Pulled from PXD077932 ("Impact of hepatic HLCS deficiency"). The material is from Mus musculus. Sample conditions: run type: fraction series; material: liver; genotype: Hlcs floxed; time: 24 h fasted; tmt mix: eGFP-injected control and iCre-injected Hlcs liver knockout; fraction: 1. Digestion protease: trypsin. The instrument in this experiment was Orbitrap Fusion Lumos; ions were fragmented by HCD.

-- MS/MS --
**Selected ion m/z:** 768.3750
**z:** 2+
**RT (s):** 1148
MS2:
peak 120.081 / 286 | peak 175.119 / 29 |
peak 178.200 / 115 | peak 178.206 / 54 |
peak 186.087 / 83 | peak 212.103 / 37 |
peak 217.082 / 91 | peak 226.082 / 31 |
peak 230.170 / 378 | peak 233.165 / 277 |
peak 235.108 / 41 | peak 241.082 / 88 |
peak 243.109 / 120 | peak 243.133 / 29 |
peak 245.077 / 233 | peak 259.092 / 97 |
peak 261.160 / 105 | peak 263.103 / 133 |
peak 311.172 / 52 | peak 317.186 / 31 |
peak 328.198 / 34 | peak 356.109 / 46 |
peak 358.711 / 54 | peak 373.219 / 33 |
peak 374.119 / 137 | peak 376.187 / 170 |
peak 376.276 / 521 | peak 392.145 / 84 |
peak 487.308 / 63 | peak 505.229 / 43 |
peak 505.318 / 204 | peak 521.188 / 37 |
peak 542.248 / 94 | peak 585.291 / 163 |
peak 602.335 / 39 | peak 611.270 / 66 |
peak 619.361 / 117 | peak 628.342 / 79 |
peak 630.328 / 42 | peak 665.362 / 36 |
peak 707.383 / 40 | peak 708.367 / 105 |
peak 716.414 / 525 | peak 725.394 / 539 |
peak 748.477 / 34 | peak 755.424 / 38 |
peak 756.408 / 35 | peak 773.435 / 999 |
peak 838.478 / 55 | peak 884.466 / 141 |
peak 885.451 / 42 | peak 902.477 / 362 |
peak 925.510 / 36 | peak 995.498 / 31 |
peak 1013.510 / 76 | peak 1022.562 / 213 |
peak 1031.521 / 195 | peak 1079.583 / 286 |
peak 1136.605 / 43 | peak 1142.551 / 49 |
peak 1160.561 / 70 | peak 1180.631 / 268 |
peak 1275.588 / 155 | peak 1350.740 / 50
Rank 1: LFDEEEGPNEK(tmt), 99%
Modified residues: a TMT 6/10/11-plex tag on K11
Formula: C64[13C]4H103N14[15N]O25
Monoisotopic mass: 1534.7354 Da
Precursor mass error: +0.0 ppm
Cleavages seen: 9 of 10
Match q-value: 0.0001
Source protein: 17S U2 SnRNP complex component HTATSF1 (Htatsf1, Q8BGC0)
Position in protein: 709-719
Species: Mus musculus
Neutral mass: 1534.735 Da
Fragment ions: y5 (773.435), y4 (716.414), y1 (376.276), tag ion (230.170), y6 (902.477), imm(F) (120.081), a2 (233.165), internal-DE (245.077), y2 (505.318), y7 (1031.521), b3 (376.187), y9 (1275.588), y6-18 (884.466), internal-DEE (374.119), internal-FD (263.103), y3 (619.361), b2 (261.160), internal-EE (259.092), internal-DE-28 (217.082), internal-EE-18 (241.082), internal-FDE (392.145), y7-18 (1013.510), y8 (1160.561), y2-18 (487.308), y8-18 (1142.551), internal-DEE-18 (356.109), b4 (505.229), y6-17 (885.451), internal-FD-28 (235.108), y3-17 (602.335), y5-18 (755.424), internal-FDEE (521.188), internal-PN (212.103), y5-17 (756.408)